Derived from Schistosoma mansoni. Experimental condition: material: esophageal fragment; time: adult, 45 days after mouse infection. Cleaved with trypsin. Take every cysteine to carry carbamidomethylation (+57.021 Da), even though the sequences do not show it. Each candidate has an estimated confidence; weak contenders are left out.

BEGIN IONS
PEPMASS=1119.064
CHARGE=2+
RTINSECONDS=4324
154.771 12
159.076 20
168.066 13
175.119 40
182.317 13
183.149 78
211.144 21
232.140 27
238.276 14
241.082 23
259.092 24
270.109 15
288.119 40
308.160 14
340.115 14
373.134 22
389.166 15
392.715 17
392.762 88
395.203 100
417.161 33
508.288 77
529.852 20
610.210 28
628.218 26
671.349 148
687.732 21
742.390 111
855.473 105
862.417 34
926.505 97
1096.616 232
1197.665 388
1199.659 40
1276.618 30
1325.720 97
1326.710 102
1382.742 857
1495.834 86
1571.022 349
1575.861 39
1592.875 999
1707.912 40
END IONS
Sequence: SAEENNPIGQTGLALAYLYGR 99%
Calculated monoisotopic mass: 2236.1124 Da | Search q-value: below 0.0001 | Measured neutral mass: 2236.113 Da | Order not fixed by the main ion series: S1-A2, G12-L13
Explained peaks: y1 at 175.119, y2 at 232.140, y3 at 395.203, y4 at 508.288, y5 at 671.349, y6 at 742.390, y7 at 855.473, y8 at 926.505, y10 at 1096.616, y11 at 1197.665, y12 at 1325.720, y13 at 1382.742, y14 at 1495.834, y15 at 1592.875, b2 at 159.076, b3 at 288.119, b4 at 417.161, y15-NH3 at 1575.861, b3-H2O at 270.109, b6-NH3 at 628.218, a4 at 389.166, int. PI-CO at 183.149, int. PI at 211.144, int. EE-H2O at 241.082, int. EE at 259.092, int. EEN at 373.134